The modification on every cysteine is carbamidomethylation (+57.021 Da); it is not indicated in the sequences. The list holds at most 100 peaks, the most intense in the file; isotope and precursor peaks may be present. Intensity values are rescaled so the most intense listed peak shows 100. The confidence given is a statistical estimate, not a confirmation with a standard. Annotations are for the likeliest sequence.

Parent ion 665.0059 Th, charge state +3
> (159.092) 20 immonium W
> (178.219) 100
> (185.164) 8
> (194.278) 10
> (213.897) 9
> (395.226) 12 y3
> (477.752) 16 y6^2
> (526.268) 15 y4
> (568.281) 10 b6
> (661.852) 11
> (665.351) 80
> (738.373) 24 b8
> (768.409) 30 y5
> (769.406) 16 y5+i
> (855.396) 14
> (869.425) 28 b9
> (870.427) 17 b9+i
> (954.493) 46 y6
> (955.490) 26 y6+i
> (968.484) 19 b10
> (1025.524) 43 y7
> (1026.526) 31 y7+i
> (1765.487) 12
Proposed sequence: LPGGNEIGMVAWK[+114.0429]MTFK (0.99)
Modifications: a diglycine remnant of ubiquitin on K13; Matched intensity: 59%; Bonds covered: 8 of 16; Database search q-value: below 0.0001; Taxon: Homo sapiens

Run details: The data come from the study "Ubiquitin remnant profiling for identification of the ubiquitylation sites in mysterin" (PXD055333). The material is from Homo sapiens. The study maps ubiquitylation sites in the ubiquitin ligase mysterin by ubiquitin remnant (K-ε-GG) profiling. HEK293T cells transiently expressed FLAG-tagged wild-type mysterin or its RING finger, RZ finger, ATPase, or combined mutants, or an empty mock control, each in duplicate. The sample: strain: HEK293T; material: cells; genotype: mysterin wild type overexpression; extract: K-ε-GG ubiquitin remnant peptide enrichment. The protein sample was treated with trypsin for digestion. MS/MS on Orbitrap Fusion Lumos, fragmentation by HCD.